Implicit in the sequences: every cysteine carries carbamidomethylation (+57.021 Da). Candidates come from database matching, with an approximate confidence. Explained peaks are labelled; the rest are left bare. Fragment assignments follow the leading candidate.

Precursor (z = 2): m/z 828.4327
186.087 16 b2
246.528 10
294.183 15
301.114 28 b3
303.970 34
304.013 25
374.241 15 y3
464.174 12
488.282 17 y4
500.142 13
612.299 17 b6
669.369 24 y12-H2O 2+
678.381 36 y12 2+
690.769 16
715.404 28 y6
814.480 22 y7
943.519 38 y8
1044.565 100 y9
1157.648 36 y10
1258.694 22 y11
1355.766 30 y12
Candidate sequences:
1. ANDPTLTEVNLNNIK 0.99
PTMs: none; Elemental formula: C70H118N20O26; Intensity explained: 78%; Backbone bonds with an ion: 10 of 14; From protein: Tropomodulin-2 isoform X1 (tmod2, A0AB32T8L0); Measured neutral mass: 1654.851 Da

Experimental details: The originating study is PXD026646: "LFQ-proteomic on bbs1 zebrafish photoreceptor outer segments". Organism(s): Danio rerio. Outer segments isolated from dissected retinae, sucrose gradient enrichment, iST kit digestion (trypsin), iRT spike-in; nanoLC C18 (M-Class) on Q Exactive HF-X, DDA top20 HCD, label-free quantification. Conditions of this sample: material: photoreceptor outer segments (retina); genotype: wild type sibling; time: adult, 5 months; extract: sucrose gradient enriched outer segments. Protease: trypsin. Dissociation method: HCD.